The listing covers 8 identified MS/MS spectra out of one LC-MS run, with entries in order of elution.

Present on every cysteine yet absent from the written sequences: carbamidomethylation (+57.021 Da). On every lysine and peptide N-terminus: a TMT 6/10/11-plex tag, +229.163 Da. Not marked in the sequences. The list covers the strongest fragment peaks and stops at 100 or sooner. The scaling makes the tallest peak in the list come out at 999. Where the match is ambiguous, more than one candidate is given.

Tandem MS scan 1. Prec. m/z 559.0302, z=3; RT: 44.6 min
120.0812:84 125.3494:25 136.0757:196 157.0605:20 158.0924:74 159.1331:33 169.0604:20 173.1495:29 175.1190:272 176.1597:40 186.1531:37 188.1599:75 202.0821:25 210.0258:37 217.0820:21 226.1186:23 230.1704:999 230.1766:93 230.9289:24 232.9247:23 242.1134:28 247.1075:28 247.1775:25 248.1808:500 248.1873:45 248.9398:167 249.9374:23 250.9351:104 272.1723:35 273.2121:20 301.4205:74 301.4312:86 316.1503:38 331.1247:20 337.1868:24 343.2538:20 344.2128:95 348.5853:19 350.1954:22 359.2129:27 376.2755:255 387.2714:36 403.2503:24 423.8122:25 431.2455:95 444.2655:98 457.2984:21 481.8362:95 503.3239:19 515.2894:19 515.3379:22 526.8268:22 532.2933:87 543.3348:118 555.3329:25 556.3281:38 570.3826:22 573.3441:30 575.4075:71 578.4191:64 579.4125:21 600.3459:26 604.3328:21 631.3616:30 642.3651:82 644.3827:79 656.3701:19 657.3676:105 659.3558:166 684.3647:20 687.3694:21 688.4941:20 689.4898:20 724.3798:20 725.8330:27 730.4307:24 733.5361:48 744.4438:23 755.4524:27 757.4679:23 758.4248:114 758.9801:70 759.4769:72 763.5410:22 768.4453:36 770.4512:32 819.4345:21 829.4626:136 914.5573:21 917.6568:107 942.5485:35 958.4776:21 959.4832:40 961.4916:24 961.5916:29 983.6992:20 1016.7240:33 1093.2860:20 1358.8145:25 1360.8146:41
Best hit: NSEVVAIKK, probability 0.99
Explained intensity: 35%
Backbone bonds with an ion: 7 of 8
Ion assignments:
| m/z | ion |
|---|---|
| 230.1704 | intact tag |
| 376.2755 | y1 |
| 659.3558 | b4 |
| 829.4626 | b6 |
| 758.4248 | b5 |
| 917.6568 | y4 |
| 431.2455 | b2 |
| 344.2128 | b1 |
| 532.2933 | a3 |
| 733.5361 | y2 |
| 942.5485 | b7 |
| 1016.7240 | y5 |
| 631.3616 | a4 |
| 423.8122 | y3^2 |
| 730.4307 | a5 |
| 403.2503 | a2 |
| 914.5573 | a7 |

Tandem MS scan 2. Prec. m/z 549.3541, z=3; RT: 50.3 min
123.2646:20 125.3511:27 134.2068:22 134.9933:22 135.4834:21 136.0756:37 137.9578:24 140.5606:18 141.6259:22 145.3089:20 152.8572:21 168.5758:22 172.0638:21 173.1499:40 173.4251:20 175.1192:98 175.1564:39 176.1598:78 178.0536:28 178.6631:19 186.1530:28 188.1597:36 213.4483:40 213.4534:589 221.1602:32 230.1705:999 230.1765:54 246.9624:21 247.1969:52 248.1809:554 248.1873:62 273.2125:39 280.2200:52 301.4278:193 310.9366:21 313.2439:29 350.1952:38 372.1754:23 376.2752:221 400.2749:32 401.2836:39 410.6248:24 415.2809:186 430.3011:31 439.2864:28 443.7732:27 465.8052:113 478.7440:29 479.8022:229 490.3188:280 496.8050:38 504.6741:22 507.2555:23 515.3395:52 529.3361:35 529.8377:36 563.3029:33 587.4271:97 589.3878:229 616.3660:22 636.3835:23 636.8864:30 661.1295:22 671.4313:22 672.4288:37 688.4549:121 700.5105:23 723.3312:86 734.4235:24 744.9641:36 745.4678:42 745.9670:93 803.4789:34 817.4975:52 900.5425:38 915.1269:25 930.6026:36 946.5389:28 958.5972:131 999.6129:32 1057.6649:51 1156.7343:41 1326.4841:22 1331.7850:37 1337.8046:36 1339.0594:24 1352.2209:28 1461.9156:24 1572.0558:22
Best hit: KLEEVVNK, probability 0.99
Explained intensity: 43%
Backbone bonds with an ion: 7 of 7
Ion assignments:
| m/z | ion |
|---|---|
| 230.1705 | intact tag |
| 490.3188 | y2 |
| 589.3878 | y3 |
| 479.8022 | b4^2 |
| 376.2752 | y1 |
| 415.2809 | b3^2 |
| 958.5972 | b4 |
| 688.4549 | y4 |
| 587.4271 | b1 |
| 817.4975 | y5 |
| 1057.6649 | b5 |
| 1156.7343 | b6 |
| 529.8377 | b5^2 M+1 |
| 930.6026 | a4 |
| 529.3361 | b5^2 |
| 946.5389 | y6 |
| 372.1754 | internal LEE |
| 700.5105 | b2 |
| 671.4313 | y4-17 |

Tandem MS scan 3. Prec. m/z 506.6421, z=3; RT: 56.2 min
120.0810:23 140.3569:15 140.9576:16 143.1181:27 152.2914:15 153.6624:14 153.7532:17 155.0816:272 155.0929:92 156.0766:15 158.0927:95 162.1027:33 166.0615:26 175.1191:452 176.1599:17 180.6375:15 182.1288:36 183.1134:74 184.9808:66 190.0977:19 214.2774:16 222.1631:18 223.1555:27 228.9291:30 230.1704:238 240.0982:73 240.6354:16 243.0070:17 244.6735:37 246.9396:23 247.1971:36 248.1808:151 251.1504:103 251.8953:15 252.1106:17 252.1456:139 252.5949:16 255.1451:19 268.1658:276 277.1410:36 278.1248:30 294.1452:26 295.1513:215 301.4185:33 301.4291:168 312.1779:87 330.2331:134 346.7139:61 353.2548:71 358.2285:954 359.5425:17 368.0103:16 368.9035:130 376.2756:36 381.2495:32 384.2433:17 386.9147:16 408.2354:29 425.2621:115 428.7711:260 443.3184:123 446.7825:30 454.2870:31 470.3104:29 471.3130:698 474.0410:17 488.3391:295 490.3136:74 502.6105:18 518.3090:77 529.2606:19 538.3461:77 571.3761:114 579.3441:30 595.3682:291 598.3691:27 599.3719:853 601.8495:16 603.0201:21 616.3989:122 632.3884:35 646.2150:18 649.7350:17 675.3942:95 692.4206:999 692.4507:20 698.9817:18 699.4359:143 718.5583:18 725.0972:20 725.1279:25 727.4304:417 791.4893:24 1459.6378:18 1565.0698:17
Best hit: QLQQVPGLLHR, probability 0.99
Explained intensity: 71%
Backbone bonds with an ion: 10 of 10
Ion assignments:
| m/z | ion |
|---|---|
| 692.4206 | y6 |
| 358.2285 | b1 |
| 599.3719 | b3 |
| 471.3130 | b2 |
| 175.1191 | y1 |
| 727.4304 | b4 |
| 595.3682 | y5 |
| 268.1658 | internal PGL |
| 155.0816 | internal PG |
| 230.1704 | intact tag |
| 295.1513 | y2-17 |
| 699.4359 | a4 |
| 330.2331 | a1 |
| 443.3184 | a2 |
| 425.2621 | y3 |
| 571.3761 | a3 |
| 251.1504 | internal LH |
| 158.0927 | y1-17 |
| 675.3942 | y6-17 |
| 312.1779 | y2 |
| 518.3090 | internal PGLLH |
| 538.3461 | y4 |
| 346.7139 | y6^2 |
| 381.2495 | internal PGLL |
| 454.2870 | b2-17 |
| 408.2354 | y3-17 |
| 223.1555 | internal LH-28 |
| 791.4893 | y7 |

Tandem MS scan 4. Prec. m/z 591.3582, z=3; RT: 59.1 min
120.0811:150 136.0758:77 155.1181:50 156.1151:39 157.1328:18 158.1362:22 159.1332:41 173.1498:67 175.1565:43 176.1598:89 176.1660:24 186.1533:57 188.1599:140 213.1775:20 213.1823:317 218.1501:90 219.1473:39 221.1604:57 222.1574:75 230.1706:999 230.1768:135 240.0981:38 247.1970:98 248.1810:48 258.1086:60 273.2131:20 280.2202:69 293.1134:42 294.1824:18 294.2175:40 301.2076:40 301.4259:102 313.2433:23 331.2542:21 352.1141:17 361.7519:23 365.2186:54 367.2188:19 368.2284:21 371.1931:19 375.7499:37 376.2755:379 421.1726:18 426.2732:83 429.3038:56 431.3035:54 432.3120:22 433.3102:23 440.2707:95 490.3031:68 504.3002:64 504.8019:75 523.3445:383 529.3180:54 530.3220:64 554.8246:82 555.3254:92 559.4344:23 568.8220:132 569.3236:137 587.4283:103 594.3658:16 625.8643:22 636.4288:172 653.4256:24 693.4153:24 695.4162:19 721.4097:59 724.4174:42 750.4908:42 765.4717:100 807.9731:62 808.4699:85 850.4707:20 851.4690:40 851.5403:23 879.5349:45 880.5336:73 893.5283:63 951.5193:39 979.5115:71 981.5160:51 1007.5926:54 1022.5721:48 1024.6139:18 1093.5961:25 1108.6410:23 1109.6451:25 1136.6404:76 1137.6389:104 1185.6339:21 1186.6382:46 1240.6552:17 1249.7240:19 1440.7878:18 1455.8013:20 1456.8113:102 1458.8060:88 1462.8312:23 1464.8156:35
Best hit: KYEQELFK, probability 0.99
Explained intensity: 49%
Backbone bonds with an ion: 7 of 7
Ion assignments:
| m/z | ion |
|---|---|
| 230.1706 | intact tag |
| 523.3445 | y2 |
| 376.2755 | y1 |
| 636.4288 | y3 |
| 120.0811 | immonium F |
| 569.3236 | b5^2 M+1 |
| 568.8220 | b5^2 |
| 1137.6389 | b5 M+1 |
| 587.4283 | b1 |
| 765.4717 | y4 |
| 440.2707 | b3^2 |
| 136.0758 | immonium Y |
| 1136.6404 | b5 |
| 504.8019 | b4^2 M+1 |
| 504.3002 | b4^2 |
| 893.5283 | y5 |
| 1007.5926 | b4 |
| 1022.5721 | y6 |
| 879.5349 | b3 |
| 750.4908 | b2 |
| 294.2175 | b1^2 |
| 375.7499 | b2^2 |
| 1109.6451 | a5 M+1 |
| 1108.6410 | a5 |
| 559.4344 | a1 |
| 851.5403 | a3 |
| 1185.6339 | y7 |
| 1249.7240 | b6 |
| 371.1931 | internal QEL |
| 421.1726 | internal YEQ |

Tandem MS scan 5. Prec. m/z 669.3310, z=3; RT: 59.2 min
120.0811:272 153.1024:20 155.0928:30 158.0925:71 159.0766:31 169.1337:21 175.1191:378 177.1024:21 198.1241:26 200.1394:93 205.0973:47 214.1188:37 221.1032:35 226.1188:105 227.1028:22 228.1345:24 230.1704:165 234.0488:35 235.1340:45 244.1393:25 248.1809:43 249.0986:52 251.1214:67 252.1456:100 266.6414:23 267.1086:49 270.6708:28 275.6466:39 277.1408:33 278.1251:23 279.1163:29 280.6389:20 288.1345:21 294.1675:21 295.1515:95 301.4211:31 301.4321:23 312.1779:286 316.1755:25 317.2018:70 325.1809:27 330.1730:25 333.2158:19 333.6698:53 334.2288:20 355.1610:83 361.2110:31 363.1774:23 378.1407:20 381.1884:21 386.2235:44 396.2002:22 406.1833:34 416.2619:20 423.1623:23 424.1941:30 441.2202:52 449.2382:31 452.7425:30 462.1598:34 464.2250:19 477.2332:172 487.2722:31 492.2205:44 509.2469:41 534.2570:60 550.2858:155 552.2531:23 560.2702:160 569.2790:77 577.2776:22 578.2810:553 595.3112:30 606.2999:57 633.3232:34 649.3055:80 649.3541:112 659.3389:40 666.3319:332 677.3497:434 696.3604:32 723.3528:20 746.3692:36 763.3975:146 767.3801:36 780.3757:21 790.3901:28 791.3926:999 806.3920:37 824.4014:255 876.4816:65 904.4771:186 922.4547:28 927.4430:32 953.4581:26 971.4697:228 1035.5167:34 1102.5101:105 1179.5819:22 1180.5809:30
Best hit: SCTVNIMFGTPQEHR, probability 0.99
Explained intensity: 80%
Backbone bonds with an ion: 14 of 14
Ion assignments:
| m/z | ion |
|---|---|
| 791.3926 | b5 |
| 578.2810 | b3 |
| 677.3497 | b4 |
| 175.1191 | y1 |
| 666.3319 | y5 |
| 312.1779 | y2 |
| 120.0811 | immonium F |
| 824.4014 | y7 |
| 971.4697 | y8 |
| 904.4771 | b6 |
| 477.2332 | b2 |
| 230.1704 | intact tag |
| 560.2702 | b3-18 |
| 550.2858 | a3 |
| 763.3975 | a5 |
| 649.3541 | a4 |
| 1102.5101 | y9 |
| 226.1188 | internal PQ |
| 295.1515 | y2-17 |
| 200.1394 | internal NI-28 |
| 355.1610 | internal PQE |
| 649.3055 | y5-17 |
| 569.2790 | y4 |
| 158.0925 | y1-17 |
| 317.2018 | b1 |
| 251.1214 | internal MF-28 |
| 876.4816 | a6 |
| 333.6698 | y5^2 |
| 249.0986 | internal EH-18 |
| 441.2202 | y3 |
| 267.1086 | internal EH |
| 205.0973 | internal FG |
| 492.2205 | internal PQEH |
| 659.3389 | b4-18 |
| 214.1188 | internal VN |
| 806.3920 | y7-18 |
| 767.3801 | y6 |
| 1035.5167 | b7 |
| 449.2382 | a2 |
| 159.0766 | internal GT |
| 424.1941 | y3-17 |
| 279.1163 | internal MF |
| 953.4581 | y8-18 |
| 198.1241 | internal PQ-28 |
| 228.1345 | internal NI |
| 552.2531 | y4-17 |
| 177.1024 | internal FG-28 |
| 294.1675 | y2-18 |

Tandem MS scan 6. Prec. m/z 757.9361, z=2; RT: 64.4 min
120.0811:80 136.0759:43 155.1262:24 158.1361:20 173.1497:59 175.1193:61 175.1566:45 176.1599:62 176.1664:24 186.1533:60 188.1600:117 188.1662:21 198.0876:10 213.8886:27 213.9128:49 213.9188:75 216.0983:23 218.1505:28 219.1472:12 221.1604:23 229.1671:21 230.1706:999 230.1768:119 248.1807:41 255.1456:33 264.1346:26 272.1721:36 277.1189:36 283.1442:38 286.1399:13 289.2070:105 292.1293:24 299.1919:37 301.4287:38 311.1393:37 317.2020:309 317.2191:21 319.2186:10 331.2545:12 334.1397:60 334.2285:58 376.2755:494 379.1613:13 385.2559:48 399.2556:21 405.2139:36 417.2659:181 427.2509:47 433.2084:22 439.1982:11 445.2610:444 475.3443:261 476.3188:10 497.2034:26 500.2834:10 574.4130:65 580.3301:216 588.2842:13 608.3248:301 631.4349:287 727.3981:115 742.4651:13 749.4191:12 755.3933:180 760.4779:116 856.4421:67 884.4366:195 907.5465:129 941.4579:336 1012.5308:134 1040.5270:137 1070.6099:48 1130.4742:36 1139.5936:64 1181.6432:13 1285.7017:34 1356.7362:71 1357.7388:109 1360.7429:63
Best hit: SQYFEGVVK, probability 0.99
Explained intensity: 78%
Backbone bonds with an ion: 8 of 8
Ion assignments:
| m/z | ion |
|---|---|
| 230.1706 | intact tag |
| 376.2755 | y1 |
| 445.2610 | b2 |
| 941.4579 | b6 |
| 317.2020 | b1 |
| 608.3248 | b3 |
| 631.4349 | y4 |
| 475.3443 | y2 |
| 580.3301 | a3 |
| 884.4366 | b5 |
| 417.2659 | a2 |
| 755.3933 | b4 |
| 1040.5270 | b7 |
| 1012.5308 | a7 |
| 907.5465 | y6 |
| 760.4779 | y5 |
| 727.3981 | a4 |
| 289.2070 | a1 |
| 120.0811 | immonium F |
| 856.4421 | a5 |
| 574.4130 | y3 |
| 1139.5936 | b8 |
| 334.1397 | internal FEG |
| 1070.6099 | y7 |
| 427.2509 | b2-18 |
| 136.0759 | immonium Y |
| 283.1442 | internal YF-28 |
| 311.1393 | internal YF |
| 277.1189 | internal FE |
| 264.1346 | internal QY-28 |
| 497.2034 | internal YFEG |
| 292.1293 | internal QY |
| 433.2084 | internal FEGV |
| 742.4651 | y5-18 |
| 286.1399 | internal EGV |
| 1181.6432 | y8-17 |
| 749.4191 | precursor-17^2 |
| 439.1982 | internal QYF |

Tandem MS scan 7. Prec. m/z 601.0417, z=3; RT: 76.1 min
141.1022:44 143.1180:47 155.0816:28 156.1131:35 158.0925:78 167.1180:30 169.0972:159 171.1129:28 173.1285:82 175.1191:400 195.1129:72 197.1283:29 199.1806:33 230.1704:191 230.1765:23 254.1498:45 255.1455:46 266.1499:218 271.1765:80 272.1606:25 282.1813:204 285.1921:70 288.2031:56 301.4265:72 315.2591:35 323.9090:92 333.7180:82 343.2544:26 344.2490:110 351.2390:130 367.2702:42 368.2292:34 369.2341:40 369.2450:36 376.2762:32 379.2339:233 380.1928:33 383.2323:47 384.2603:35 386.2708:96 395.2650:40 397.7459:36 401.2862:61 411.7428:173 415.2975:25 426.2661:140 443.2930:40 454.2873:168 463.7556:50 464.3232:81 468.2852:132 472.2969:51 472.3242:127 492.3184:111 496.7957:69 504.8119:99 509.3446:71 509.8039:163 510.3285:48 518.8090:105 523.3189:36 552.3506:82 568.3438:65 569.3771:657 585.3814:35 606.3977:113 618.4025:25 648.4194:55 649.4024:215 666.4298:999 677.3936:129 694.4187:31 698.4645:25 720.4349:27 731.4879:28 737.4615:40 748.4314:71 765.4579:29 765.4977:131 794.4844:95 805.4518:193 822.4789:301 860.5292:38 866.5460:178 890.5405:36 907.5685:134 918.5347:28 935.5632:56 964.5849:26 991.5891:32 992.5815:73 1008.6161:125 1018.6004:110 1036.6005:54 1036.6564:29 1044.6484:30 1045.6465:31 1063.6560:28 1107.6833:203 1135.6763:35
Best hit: RGPPGAGLTVPPALLR, probability 0.99
Explained intensity: 76%
Backbone bonds with an ion: 13 of 15
Ion assignments:
| m/z | ion |
|---|---|
| 666.4298 | y6 |
| 569.3771 | y5 |
| 175.1191 | y1 |
| 822.4789 | b7 |
| 379.2339 | internal PPAL |
| 266.1499 | internal PPA |
| 649.4024 | y6-17 |
| 282.1813 | internal PAL |
| 1107.6833 | y11 |
| 805.4518 | b7-17 |
| 230.1704 | intact tag |
| 866.5460 | y8 |
| 411.7428 | b7^2 |
| 509.8039 | b9-18^2 |
| 169.0972 | internal PA |
| 426.2661 | b2-17 |
| 907.5685 | a8 |
| 468.2852 | b8^2 |
| 765.4977 | y7 |
| 677.3936 | b5-17 |
| 472.3242 | y4 |
| 492.3184 | internal PPALL |
| 1018.6004 | b9-18 |
| 518.8090 | b9^2 |
| 386.2708 | b1 |
| 794.4844 | a7 |
| 552.3506 | y5-17 |
| 333.7180 | y6^2 |
| 271.1765 | y2-17 |
| 158.0925 | y1-17 |
| 195.1129 | internal PP |
| 748.4314 | b6-17 |
| 285.1921 | y5^2 |
| 568.3438 | b10^2 |
| 401.2862 | y3 |
| 288.2031 | y2 |
| 935.5632 | b8 |
| 383.2323 | b6^2 |
| 143.1180 | internal GL-28 |
| 254.1498 | internal GLT-18 |
| 141.1022 | internal PA-28 |
| 737.4615 | a6 |
| 395.2650 | internal PALL |
| 443.2930 | b2 |
| 523.3189 | b3-17 |
| 1135.6763 | b10 |
| 384.2603 | y3-17 |
| 380.1928 | internal PPGAG |
| 694.4187 | b5 |
| 167.1180 | internal PP-28 |
| 197.1283 | internal VP |
| 1036.6564 | y10 |
| 765.4579 | b6 |
| 918.5347 | b8-17 |
| 155.0816 | internal GP |
| 171.1129 | internal GL |
| 272.1606 | internal GLT |
| 415.2975 | a2 |

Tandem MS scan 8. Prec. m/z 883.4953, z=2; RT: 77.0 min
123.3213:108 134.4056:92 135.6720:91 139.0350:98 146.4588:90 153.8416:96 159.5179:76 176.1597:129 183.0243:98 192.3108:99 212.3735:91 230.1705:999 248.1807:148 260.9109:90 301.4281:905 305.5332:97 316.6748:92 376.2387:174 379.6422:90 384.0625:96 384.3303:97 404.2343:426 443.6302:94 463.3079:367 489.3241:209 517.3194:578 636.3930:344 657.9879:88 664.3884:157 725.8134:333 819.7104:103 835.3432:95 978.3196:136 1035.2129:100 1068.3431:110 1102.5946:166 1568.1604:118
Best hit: SSLFPQGLEDSK, probability 0.90
Explained intensity: 47%
Backbone bonds with an ion: 4 of 11
Ion assignments:
| m/z | ion |
|---|---|
| 230.1705 | intact tag |
| 517.3194 | b3 |
| 404.2343 | b2 |
| 463.3079 | y2 |
| 636.3930 | a4 |
| 489.3241 | a3 |
| 376.2387 | a2 |
| 1102.5946 | y8 |
| 664.3884 | b4 |

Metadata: Sample organism: Mus musculus. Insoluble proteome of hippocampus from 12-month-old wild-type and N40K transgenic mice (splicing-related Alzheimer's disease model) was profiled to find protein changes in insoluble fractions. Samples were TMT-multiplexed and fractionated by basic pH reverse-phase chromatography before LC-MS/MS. Recorded for this sample: run type: fraction series; material: hippocampus; time: 12 months of age; extract: RIPA-insoluble fraction (8 M urea, 2% SDS); tmt mix: wild type and N40K transgenic; fraction: 15. Digest: trypsin. Instrument and fragmentation method: Q Exactive HF, HCD.